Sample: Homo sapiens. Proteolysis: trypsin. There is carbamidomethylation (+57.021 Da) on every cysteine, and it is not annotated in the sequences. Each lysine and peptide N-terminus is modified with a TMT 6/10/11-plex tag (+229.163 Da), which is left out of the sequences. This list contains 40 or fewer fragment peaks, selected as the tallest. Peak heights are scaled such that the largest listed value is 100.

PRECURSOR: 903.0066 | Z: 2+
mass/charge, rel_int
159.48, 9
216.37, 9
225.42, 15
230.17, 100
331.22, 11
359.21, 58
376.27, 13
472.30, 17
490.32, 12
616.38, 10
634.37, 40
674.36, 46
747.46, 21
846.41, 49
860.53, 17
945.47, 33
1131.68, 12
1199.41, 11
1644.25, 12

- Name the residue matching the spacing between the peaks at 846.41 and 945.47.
  The separation is 99.06, consistent with valine (V) at residue mass 99.07.

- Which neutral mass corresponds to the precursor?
  Applying (m/z − 1.00728) × 2 yields 1803.999 Da.

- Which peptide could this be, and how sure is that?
  EISDGDVIISGNK, 0.99

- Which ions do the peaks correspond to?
  230.17 = cleaved tag | 359.21 = b1 | 846.41 = b6 | 674.36 = b4 | 634.37 = y4 | 945.47 = b7 | 747.46 = y5 | 472.30 = b2 | 860.53 = y6 | 376.27 = y1 | 490.32 = y2 | 331.22 = a1

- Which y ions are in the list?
  y1, y2, y4, y5 and y6.

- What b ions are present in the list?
  b1, b2, b4, b6 and b7.

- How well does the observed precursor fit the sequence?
  The m/z calculates to 903.0065, so the error is +0.1 ppm.

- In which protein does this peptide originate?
  Epidermal growth factor receptor (EGFR, P00533), residues 455 to 467.